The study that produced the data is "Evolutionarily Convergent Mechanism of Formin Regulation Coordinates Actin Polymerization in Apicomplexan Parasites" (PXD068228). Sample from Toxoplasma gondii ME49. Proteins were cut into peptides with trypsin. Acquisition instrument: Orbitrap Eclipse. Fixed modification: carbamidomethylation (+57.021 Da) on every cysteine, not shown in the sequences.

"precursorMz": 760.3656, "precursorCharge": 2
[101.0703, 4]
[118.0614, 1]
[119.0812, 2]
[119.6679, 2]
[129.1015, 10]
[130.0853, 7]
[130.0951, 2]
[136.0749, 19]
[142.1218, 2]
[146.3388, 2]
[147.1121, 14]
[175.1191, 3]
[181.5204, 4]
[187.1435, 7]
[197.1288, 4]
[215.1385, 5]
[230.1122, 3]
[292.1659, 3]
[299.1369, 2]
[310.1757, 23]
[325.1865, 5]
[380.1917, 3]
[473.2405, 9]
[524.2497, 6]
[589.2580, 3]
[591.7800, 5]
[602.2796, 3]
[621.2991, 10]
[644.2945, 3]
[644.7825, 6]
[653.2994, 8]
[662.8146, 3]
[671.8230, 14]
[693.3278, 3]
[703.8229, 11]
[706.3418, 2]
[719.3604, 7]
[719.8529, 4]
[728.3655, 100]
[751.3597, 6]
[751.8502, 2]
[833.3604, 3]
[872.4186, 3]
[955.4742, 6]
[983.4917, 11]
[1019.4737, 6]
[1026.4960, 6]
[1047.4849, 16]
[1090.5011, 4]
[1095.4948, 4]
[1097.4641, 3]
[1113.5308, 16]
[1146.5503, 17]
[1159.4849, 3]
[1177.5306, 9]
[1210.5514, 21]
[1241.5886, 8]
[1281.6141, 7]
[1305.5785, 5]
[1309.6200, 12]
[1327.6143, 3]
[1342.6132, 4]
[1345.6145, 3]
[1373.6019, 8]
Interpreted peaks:
y1 +K	147.1121
y2 +Y	310.1757
y3 +Y	473.2405
y4 +E	602.2796
y6 +RN	872.4186
y7 +M(+15.99)	1019.4737
y8 +A	1090.5011
y9 +S	1177.5306
y9^2	589.2580
y10 +Q	1305.5785
y10^2	653.2994
y11^2 +T	703.8229
b2 +LT	215.1385
b9	1047.4849
b9^2	524.2497
b10 +Y	1210.5514
b11 +Y	1373.6019
y1-H2O	129.1015
y1-NH3	130.0853
y2-H2O	292.1659
y8-CH4SO	1026.4960
y9-CH4SO	1113.5308
y10-CH4SO	1241.5886
y10-CH4SO^2	621.2991
y10-H2O^2	644.2945
y10-NH3^2	644.7825
y11-CH4SO^2	671.8230
b2-H2O	197.1288
b3-H2O	325.1865
b9-CH4SO	983.4917
b10-CH4SO	1146.5503
b11-CH4SO	1309.6200
a2	187.1435
a11	1345.6145
prec-CH4SO^2	728.3655
prec-H2O^2	751.3597
prec-NH3^2	751.8502
internal TQ	230.1122
Q immonium	101.0703
Y immonium	136.0749
Candidate peptides:
* LTQSAM(+15.99)RNEYYK [near certain]
Mods: oxidation on M6; Theoretical neutral mass: 1518.7137 Da; Measured neutral mass: 1518.717 Da; Stretches of unproven order: R7-N8